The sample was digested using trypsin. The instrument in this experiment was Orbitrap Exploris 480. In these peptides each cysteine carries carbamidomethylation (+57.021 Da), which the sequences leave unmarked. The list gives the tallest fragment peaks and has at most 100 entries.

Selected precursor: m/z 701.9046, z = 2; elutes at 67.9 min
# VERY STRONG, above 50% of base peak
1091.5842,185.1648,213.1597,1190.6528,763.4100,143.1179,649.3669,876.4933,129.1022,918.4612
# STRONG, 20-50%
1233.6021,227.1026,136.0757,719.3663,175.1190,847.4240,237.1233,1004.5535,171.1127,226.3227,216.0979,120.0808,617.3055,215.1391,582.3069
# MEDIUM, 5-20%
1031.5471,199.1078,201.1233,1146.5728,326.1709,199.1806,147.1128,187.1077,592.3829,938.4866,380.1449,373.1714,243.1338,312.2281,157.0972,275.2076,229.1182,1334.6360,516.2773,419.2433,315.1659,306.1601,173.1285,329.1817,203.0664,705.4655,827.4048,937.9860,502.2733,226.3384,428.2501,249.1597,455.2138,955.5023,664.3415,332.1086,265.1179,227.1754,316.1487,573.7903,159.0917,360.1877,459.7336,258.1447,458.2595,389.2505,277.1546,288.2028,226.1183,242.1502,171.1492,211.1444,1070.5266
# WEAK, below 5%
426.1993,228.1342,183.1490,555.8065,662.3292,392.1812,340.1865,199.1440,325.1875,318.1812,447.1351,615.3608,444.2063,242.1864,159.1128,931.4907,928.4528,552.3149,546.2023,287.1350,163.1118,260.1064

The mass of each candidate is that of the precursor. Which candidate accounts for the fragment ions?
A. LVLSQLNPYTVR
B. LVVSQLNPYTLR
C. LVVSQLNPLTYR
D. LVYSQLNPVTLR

(B)
Matched b and y ions per candidate: 3 for A, 12 for B, 10 for C and 5 for D.

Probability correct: 99%
Ions assigned: 136.08 (immonium Y), 175.12 (y1), 185.16 (a2), 213.16 (b2), 288.20 (y2), 312.23 (b3), 315.17 (int VSQ), 325.19 (int LNP), 329.18 (int SQL), 389.25 (y3), 428.25 (int VSQL), 552.31 (y4), 649.37 (y5), 763.41 (y6), 876.49 (y7), 1004.55 (y8), 1091.58 (y9), 1190.65 (y10)
Looks chimeric with: GISDLAQHYLMR (2+), giving 171.11 (b2), 258.14 (b3), 306.16 (y2), 373.17 (b4), 419.24 (y3), 582.31 (y4), 719.37 (y5), 847.42 (y6), 918.46 (y7), 1031.55 (y8), 1146.57 (y9), 1233.60 (y10)